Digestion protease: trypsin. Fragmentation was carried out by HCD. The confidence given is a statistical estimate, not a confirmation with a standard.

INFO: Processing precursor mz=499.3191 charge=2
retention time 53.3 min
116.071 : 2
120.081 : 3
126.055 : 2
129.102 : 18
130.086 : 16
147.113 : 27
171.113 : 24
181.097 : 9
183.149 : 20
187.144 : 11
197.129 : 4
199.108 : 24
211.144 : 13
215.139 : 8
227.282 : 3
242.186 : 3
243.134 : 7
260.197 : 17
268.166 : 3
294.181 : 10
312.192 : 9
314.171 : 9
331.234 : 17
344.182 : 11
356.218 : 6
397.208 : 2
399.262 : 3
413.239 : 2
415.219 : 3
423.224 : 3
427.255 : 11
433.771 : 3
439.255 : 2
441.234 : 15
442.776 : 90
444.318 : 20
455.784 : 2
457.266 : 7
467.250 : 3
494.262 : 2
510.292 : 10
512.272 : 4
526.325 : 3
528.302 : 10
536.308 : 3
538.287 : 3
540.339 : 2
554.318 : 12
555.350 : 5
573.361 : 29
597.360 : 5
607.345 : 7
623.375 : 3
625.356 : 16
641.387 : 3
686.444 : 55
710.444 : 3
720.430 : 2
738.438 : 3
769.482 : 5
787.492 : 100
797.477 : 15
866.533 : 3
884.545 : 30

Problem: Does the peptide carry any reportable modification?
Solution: Negative.

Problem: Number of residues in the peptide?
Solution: It contains 9 residues.

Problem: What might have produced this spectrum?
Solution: LPTIELALK
Certainty: confident, 99%

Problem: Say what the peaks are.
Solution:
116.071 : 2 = ?
120.081 : 3 = ?
126.055 : 2 = ?
129.102 : 18 = y1-H2O
130.086 : 16 = y1-NH3
147.113 : 27 = y1
171.113 : 24 = PT-CO internal
181.097 : 9 = PT-H2O internal
183.149 : 20 = a2
187.144 : 11 = TI-CO internal
197.129 : 4 = TI-H2O internal
199.108 : 24 = PT internal
211.144 : 13 = b2
215.139 : 8 = TI internal
227.282 : 3 = ?
242.186 : 3 = y2-H2O
243.134 : 7 = IE internal
260.197 : 17 = y2
268.166 : 3 = ?
294.181 : 10 = b3-H2O
312.192 : 9 = b3
314.171 : 9 = ELA internal
331.234 : 17 = y3
344.182 : 11 = TIE internal
356.218 : 6 = IEL internal
397.208 : 2 = ?
399.262 : 3 = ?
413.239 : 2 = ?
415.219 : 3 = ?
423.224 : 3 = ?
427.255 : 11 = IELA internal
433.771 : 3 = y8-H2O²⁺
439.255 : 2 = ?
441.234 : 15 = PTIE internal
442.776 : 90 = y8²⁺
444.318 : 20 = y4
455.784 : 2 = ?
457.266 : 7 = TIEL internal
467.250 : 3 = ?
494.262 : 2 = ?
510.292 : 10 = ?
512.272 : 4 = ?
526.325 : 3 = a5
528.302 : 10 = ?
536.308 : 3 = b5-H2O
538.287 : 3 = ?
540.339 : 2 = ?
554.318 : 12 = b5
555.350 : 5 = y5-H2O
573.361 : 29 = y5
597.360 : 5 = ?
607.345 : 7 = ?
623.375 : 3 = ?
625.356 : 16 = PTIELA internal
641.387 : 3 = ?
686.444 : 55 = y6
710.444 : 3 = a7
720.430 : 2 = b7-H2O
738.438 : 3 = b7
769.482 : 5 = y7-H2O
787.492 : 100 = y7
797.477 : 15 = ?
866.533 : 3 = y8-H2O
884.545 : 30 = y8

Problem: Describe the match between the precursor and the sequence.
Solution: Expected m/z 499.3182; deviation +1.7 ppm.